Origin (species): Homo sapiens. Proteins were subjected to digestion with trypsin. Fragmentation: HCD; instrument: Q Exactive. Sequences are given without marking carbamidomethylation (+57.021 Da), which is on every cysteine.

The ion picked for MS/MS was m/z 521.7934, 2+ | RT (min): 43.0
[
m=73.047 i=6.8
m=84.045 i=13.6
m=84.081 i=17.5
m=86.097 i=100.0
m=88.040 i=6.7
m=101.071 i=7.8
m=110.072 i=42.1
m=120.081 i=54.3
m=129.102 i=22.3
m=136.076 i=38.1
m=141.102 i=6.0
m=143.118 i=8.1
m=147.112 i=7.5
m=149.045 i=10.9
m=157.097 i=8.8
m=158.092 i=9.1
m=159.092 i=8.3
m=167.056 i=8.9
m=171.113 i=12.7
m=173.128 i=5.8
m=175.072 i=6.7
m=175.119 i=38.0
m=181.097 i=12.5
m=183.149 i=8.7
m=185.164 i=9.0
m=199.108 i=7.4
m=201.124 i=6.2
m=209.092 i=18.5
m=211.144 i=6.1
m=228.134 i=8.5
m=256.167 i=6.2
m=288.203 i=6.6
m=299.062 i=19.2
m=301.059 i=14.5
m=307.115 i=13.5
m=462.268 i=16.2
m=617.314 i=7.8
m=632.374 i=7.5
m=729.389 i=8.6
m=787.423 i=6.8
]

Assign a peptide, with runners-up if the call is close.
VGVAVQQWR
Confidence: 0.99

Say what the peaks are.
84.045 -> Imm-Q-NH3, 101.071 -> Imm-Q, 129.102 -> a2, 157.097 -> b2, 158.092 -> y1-NH3, 159.092 -> Imm-W, 175.119 -> y1, 256.167 -> b3, 617.314 -> y4, 787.423 -> y6

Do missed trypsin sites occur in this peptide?
No, none.